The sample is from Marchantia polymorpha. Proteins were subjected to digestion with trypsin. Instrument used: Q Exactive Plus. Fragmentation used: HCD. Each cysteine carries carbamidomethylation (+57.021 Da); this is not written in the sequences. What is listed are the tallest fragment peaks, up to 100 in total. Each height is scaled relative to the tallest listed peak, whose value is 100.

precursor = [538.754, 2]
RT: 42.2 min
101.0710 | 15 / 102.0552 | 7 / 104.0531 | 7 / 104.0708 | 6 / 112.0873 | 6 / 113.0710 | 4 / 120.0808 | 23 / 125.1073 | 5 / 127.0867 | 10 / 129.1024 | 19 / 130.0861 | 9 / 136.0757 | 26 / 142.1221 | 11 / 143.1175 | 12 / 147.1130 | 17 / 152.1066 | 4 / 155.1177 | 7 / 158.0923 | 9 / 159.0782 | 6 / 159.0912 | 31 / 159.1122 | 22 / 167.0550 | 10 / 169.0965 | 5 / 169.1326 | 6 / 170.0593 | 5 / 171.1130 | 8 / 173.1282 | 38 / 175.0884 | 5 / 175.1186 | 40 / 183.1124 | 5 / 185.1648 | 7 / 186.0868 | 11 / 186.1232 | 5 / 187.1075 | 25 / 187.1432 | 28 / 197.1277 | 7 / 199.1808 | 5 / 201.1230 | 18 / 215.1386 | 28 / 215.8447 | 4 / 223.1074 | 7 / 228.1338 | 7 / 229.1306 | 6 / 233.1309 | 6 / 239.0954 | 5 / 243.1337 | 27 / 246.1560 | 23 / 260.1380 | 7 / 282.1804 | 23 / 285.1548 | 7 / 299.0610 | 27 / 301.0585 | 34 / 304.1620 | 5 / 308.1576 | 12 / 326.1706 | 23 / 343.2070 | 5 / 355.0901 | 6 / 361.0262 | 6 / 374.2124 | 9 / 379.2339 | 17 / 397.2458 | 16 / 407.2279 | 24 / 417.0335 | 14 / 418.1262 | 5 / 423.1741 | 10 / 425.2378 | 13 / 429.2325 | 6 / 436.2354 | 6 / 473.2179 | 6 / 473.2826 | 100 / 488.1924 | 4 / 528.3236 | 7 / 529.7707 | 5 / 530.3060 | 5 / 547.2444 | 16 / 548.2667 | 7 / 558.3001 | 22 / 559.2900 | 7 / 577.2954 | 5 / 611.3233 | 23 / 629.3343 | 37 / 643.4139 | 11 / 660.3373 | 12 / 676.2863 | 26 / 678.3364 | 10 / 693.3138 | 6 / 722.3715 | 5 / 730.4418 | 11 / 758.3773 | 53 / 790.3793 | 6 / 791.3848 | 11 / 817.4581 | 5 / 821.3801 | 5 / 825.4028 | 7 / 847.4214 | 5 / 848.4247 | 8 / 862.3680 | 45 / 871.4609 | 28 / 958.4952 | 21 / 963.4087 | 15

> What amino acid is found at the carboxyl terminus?
Arginine, written R.

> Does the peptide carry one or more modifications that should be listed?
Negative.

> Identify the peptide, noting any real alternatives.
#1 LTWENEER: confident, 99%

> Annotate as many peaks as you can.
102.0552 -> immonium E, 112.0873 -> immonium R-NH3, 158.0923 -> y1-NH3+, 159.0912 -> immonium W, 175.1186 -> y1+, 187.1432 -> a2+, 197.1277 -> b2-H2O+, 215.1386 -> b2+, 304.1620 -> y2+, 423.1741 -> y6-NH3++, 547.2444 -> y4+, 676.2863 -> y5+, 862.3680 -> y6+, 963.4087 -> y7+

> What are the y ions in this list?
y1, y2, y4, y5, y6 and y7.

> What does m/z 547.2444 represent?
The signal at m/z 547.2444 is annotated y4+: the last 4 residues (NEER), charge 1+.

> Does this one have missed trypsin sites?
No site was missed.